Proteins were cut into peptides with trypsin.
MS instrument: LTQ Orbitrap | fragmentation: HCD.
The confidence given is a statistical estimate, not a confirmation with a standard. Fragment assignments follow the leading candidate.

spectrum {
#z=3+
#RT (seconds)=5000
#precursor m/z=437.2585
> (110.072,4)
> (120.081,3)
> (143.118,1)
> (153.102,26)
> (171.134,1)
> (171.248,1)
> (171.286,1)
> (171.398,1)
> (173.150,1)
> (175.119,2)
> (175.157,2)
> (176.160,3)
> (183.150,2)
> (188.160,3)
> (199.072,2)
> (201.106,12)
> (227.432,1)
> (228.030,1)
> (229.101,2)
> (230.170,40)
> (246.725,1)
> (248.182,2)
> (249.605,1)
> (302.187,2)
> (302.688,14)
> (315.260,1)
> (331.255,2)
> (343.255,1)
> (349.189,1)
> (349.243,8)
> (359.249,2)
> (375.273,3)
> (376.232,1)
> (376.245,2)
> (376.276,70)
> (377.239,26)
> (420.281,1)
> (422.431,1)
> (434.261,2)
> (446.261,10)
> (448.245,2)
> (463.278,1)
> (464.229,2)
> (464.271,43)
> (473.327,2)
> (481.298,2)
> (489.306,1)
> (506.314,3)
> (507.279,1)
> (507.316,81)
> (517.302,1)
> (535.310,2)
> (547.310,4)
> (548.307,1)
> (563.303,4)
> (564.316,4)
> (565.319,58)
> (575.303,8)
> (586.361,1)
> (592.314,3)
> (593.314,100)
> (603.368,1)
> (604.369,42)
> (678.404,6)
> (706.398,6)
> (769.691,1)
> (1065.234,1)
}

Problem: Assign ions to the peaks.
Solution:
376.28	y1 +K[TMT6plex]
507.32	y2 +M
604.37	y3 +P
302.69	y3²⁺
377.24	b1 +[TMT6plex]-F
464.27	b2 +S
593.31	b3 +E
706.40	b4 +I
359.25	y1-NH3
489.31	y2-H2O
586.36	y3-H2O
446.26	b2-H2O
575.30	b3-H2O
349.24	a1
565.32	a3
678.40	a4
201.11	int PM-CO
229.10	int PM
120.08	immonium F
230.17	intact tag

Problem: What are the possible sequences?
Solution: [TMT6plex]-FSEIPMK[TMT6plex]
Match confidence: 98%

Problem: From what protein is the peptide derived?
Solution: SWI/SNF-related matrix-associated actin-dependent regulator of chromatin subfamily D member 2 (SMARCD2, Q92925), residues 370 to 376.

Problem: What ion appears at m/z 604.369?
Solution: m/z: 604.369 | Ion: y3 | Description: the last 3 residues (PMK), charge 1+